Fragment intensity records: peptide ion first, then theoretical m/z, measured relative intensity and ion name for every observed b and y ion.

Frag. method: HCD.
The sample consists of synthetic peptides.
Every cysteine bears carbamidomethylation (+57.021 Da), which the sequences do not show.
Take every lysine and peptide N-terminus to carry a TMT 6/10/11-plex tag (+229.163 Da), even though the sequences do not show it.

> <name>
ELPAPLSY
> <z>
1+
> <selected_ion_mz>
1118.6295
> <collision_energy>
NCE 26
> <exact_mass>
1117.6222
     mass   int [%]       ion
-----------------------------
 269.1132         1        y2
 359.2128        20        b1
 472.2969        90        b2
 479.2500        25        y4
 550.2871         2        y5
 569.3496        12        b3
 640.3867       100        b4
 647.3399        41        y6
 737.4395         3        b5
 760.4240        18        y7
 850.5236        30        b6
 937.5556        28        b7

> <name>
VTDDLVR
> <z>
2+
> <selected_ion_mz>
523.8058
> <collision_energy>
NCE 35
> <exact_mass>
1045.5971
     mass   int [%]       ion
-----------------------------
 175.1190       100        y1
 274.1874         6        y2
 329.2386        22        b1
 387.2714        84        y3
 430.2863         6        b2
 502.2984        48        y4
 545.3132        37        b3
 617.3253         3        y5
 660.3402        87        b4
 718.3730        12        y6
 773.4243        37        b5
 872.4927        12        b6

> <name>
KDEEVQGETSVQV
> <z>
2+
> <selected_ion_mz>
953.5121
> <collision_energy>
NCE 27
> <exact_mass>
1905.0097
     mass   int [%]       ion
-----------------------------
 246.1448        27        y2
 345.2133         7        y3
 432.2453         2        y4
 533.2930         4        y5
 587.4281         4        b1
 594.3373        14      b6^2
 622.8480         5      b7^2
 687.3693        34      b8^2
 702.4550        12        b2
 719.3570         2        y7
 737.8931        42      b9^2
 781.4091        81     b10^2
 830.9434        82     b11^2
 847.4156         3        y8
 894.9727       100     b12^2
 946.4840         1        y9
 960.5402         7        b4
1059.6086        10        b5
1187.6672        10        b6
1244.6887         3        b7
1373.7313         7        b8
1474.7789         3        b9
1561.8110         3       b10
1660.8794         5       b11

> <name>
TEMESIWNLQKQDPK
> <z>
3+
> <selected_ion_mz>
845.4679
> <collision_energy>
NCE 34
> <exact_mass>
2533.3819
     mass   int [%]       ion
-----------------------------
 331.2179         4        b1
 376.2757         6        y1
 460.2605         8        b2
 473.3285       100        y2
 537.3396         3      y5^2
 588.3555         4        y3
 591.3010         3        b3
 601.3689         5      y6^2
 657.9109         3      y7^2
 714.9324         3      y8^2
 716.4140         3        y4
 720.3436         6        b4
 807.3756         7        b5
 807.9720         4      y9^2
 908.0301         2     y11^2
 909.9949         4     b11^2
 920.4597         8        b6
 974.0242         3     b12^2
1031.5376        29     b13^2
1038.0717         1     y13^2
1073.6719         1        y5
1102.5929         1     y14^2
1106.5389         2        b7
1220.5819         2        b8
1333.6660         2        b9